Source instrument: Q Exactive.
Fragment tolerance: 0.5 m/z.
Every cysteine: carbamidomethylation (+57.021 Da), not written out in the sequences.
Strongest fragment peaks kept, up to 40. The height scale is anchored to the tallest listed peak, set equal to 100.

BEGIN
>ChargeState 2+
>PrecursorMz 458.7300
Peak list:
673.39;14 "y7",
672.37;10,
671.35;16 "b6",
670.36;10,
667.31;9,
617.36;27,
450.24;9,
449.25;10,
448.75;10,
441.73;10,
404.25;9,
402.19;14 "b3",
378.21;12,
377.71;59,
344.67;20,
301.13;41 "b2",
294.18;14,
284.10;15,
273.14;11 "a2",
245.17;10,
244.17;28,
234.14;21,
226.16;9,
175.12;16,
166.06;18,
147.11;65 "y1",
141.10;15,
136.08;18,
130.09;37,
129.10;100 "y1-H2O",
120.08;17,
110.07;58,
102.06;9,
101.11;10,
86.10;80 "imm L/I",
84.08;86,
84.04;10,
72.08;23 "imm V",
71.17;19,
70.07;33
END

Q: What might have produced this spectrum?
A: Y[+79.9663]GTGLVVK
Estimated confidence: near certain, 98%

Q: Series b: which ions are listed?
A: b2, b3 and b6.